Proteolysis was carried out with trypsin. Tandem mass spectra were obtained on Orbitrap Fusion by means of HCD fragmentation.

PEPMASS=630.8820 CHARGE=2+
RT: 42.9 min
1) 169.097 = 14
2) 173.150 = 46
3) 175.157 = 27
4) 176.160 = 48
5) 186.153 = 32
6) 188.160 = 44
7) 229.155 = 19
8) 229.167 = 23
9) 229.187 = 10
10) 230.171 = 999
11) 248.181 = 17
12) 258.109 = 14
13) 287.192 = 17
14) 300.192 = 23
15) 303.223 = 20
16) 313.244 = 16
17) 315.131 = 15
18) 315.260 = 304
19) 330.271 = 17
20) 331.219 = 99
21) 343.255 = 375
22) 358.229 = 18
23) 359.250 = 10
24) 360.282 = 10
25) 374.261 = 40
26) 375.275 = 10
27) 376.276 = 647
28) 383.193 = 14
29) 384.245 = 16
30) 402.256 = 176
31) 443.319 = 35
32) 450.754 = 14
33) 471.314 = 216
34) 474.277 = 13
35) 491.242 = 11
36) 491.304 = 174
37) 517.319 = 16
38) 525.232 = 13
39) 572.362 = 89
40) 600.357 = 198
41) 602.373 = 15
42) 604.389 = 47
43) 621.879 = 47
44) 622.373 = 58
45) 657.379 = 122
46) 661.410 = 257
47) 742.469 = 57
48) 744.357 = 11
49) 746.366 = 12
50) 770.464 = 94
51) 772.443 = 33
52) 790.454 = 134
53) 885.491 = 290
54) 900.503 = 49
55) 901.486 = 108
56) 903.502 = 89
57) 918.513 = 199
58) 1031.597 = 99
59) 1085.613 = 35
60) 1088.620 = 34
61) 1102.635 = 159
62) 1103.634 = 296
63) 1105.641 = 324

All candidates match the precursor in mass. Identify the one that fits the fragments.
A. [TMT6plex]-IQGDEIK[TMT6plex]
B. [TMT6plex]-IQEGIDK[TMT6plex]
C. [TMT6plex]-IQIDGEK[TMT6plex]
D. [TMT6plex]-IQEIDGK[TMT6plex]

Result: B, [TMT6plex]-IQEGIDK[TMT6plex]. Matched b and y ions: 6 for A, 12 for B, 6 for C and 8 for D.

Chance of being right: 99%
Peaks accounted for:
mz,ion
230.171,intact tag
258.109,internal-QE
315.131,internal-QEG
315.260,a1
343.255,b1
359.250,y1-NH3
376.276,y1
443.319,a2
450.754,y6-H2O^2+
471.314,b2
474.277,y2-NH3
491.304,y2
572.362,a3
600.357,b3
604.389,y3
621.879,p-H2O^2+
622.373,p-NH3^2+
657.379,b4
661.410,y4
742.469,a5
770.464,b5
772.443,y5-H2O
790.454,y5
885.491,b6
900.503,y6-H2O
901.486,y6-NH3
918.513,y6